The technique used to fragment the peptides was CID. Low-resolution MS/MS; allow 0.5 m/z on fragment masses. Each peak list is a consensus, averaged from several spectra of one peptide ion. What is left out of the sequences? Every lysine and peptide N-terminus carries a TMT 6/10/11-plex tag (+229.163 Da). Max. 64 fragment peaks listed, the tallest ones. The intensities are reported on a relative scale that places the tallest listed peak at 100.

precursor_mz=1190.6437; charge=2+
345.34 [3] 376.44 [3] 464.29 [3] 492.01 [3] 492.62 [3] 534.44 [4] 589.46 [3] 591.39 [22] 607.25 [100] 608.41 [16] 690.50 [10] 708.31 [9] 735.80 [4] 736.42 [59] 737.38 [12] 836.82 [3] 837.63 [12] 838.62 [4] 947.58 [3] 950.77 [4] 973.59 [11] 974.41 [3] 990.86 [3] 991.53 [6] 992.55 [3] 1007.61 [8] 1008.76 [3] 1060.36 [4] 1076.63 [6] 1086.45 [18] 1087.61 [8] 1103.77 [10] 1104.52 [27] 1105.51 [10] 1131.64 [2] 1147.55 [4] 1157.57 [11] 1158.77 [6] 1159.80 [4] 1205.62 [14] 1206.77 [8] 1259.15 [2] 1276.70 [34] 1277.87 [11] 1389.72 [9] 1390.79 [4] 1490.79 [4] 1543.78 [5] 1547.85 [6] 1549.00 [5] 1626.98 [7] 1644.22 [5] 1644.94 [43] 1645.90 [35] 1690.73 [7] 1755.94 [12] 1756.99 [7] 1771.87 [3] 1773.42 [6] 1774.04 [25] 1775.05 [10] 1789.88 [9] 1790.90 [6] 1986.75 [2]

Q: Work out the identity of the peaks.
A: {"b1": 345.34, "y1": 376.44, "a2": 464.29, "y3": 534.44, "b3-H2O": 589.46, "y4": 591.39, "b3": 607.25, "b3+i": 608.41, "y5": 690.50, "a4": 708.31, "b4": 736.42, "b4+i": 737.38, "y6": 837.63, "y6+i": 838.62, "y7": 950.77, "b7-H2O": 973.59, "b7-H2O+i": 974.41, "b7": 991.53, "b7+i": 992.55, "y8": 1007.61, "y8+i": 1008.76, "a8": 1076.63, "b8-H2O": 1086.45, "b8-H2O+i": 1087.61, "b8": 1104.52, "b8+i": 1105.51, "a9": 1147.55, "b9-H2O": 1157.57, "b9-H2O+i": 1158.77, "y10": 1205.62, "y10+i": 1206.77, "y11": 1276.70, "y11+i": 1277.87, "y12": 1389.72, "y12+i": 1390.79, "y13": 1490.79, "b13": 1543.78, "y14": 1547.85, "y14+i": 1549.00, "y15-H2O": 1626.98, "y15": 1644.94, "y15+i": 1645.90, "b14": 1690.73, "y16-H2O": 1755.94, "b15-H2O": 1771.87, "y16": 1774.04, "y16+i": 1775.05, "b15": 1789.88, "b15+i": 1790.90}

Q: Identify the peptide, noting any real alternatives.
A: DFDEPGTLAPTGLFVGGTK
Estimated probability: 0.99

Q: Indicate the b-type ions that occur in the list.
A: b1, b3, b4, b7, b8, b13, b14 and b15.

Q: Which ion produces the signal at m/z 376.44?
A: The annotation at m/z 376.44 is y1, which stands for the last residue (K), charge 1+.